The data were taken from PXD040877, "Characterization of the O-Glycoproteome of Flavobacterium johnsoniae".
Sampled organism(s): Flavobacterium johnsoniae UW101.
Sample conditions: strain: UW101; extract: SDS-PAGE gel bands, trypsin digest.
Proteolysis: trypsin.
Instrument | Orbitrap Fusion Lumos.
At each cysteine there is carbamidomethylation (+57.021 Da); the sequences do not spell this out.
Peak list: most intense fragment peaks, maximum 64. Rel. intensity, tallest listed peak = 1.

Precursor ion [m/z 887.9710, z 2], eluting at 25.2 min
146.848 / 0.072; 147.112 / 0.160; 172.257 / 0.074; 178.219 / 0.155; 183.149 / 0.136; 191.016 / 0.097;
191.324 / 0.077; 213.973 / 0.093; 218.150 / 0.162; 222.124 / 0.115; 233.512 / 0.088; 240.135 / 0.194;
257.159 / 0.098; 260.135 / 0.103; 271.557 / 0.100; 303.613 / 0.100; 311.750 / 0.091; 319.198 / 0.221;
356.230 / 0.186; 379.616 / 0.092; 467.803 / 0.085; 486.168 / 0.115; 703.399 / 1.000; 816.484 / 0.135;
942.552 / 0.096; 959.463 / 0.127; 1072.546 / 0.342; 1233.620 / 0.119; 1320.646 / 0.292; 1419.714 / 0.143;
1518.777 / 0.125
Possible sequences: {"KQVVSCNE[Methyl]IPSTVTAK": "85%", "none of these": "15%"}
Modified residues: methylation on E8
Bond coverage: 9 of 15
Organism: Flavobacterium johnsoniae
Fragment annotation: 703.399 [y7]; 1072.546 [b9]; 1320.646 [y12]; 319.198 [y3]; 240.135 [b2-NH3]; 356.230 [b3]; 218.150 [y2]; 147.112 [y1]; 1419.714 [y13]; 816.484 [y8]; 959.463 [b8]; 1518.777 [y14]; 1233.620 [y11]; 257.159 [b2]